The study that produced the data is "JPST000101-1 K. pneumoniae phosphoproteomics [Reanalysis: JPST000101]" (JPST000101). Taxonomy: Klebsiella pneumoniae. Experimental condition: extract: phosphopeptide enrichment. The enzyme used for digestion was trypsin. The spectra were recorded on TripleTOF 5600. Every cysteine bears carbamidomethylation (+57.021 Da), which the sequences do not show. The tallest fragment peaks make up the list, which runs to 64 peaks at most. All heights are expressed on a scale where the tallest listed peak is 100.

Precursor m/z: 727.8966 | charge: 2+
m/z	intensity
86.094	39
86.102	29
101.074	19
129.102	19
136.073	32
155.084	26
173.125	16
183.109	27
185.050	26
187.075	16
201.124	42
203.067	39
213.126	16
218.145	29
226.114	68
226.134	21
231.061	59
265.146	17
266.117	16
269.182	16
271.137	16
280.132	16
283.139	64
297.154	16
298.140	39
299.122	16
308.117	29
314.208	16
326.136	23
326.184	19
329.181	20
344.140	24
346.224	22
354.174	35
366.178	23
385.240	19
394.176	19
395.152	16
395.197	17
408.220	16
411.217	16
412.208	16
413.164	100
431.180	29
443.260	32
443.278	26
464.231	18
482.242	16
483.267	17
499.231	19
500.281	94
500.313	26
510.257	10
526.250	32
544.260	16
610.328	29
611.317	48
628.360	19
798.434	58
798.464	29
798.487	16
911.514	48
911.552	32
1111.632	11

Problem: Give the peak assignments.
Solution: 443.26 y4 | 500.28 y5 +G | 798.43 y8 +AVQ | 911.51 y9 +I | 1111.63 y11 +SL | 231.06 b2 +DD | 344.14 b3 +L | 431.18 b4 +S | 544.26 b5 +L | 129.10 y1-H2O | 201.12 y2-NH3 | 329.18 y3-NH3 | 611.32 y6-NH3 | 326.14 b3-H2O | 413.16 b4-H2O | 526.25 b5-H2O | 203.07 a2 | 283.14 QGP internal | 297.15 PQA internal | 314.21 LSL internal | 354.17 GPQA internal | 385.24 SLIA internal | 86.09 imm. L/I

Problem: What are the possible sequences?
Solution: DDLSLIAVQGPQAK
Confidence in the match: confident, 99%